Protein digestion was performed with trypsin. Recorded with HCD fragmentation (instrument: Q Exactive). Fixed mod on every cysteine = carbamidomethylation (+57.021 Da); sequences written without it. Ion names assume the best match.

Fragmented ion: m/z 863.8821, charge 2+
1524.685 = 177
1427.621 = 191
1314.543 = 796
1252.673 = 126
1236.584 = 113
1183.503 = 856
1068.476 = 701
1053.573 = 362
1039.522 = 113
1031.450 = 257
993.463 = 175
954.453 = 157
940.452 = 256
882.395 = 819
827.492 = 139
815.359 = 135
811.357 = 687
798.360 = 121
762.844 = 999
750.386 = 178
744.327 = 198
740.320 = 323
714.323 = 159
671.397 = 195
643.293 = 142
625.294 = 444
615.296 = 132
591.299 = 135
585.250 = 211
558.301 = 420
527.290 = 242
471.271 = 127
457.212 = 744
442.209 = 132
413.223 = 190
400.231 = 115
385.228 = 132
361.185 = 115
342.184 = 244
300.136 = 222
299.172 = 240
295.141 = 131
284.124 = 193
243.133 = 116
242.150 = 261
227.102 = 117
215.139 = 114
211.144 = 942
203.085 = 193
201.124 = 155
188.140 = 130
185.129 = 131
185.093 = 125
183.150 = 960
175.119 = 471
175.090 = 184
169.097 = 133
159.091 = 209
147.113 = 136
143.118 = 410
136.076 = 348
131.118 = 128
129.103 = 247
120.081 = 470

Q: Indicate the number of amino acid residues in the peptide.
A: The peptide has 15 residues.

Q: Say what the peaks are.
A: 136.076 (imm Y), 159.091 (imm W), 169.097 (AP internal), 175.090 (a2), 175.119 (y1), 183.150 (PL-CO internal), 203.085 (b2), 211.144 (PL internal), 300.136 (b3), 342.184 (PLM internal), 361.185 (y3), 385.228 (a4), 413.223 (b4), 457.212 (PLMD internal), 625.294 (y5), 643.293 (PLMDW internal), 714.323 (y12^2+), 740.320 (y6), 762.844 (y13^2+), 798.360 (y14^2+), 811.357 (y7), 882.395 (y8), 1068.476 (y9), 1183.503 (y10), 1314.543 (y11), 1427.621 (y12), 1524.685 (y13)

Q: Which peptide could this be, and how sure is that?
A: MAPLMDWAADTYGER 0.99

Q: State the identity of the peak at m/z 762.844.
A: That's y13^2+ at m/z 762.844, in other words the last 13 residues (PLMDWAADTYGER), charge 2+.

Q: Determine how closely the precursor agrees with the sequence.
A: Calculation gives m/z 863.8818, hence an error of +0.3 ppm.

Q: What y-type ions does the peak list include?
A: y1, y3, y5, y6, y7, y8, y9, y10, y11, y12, y13 and y14.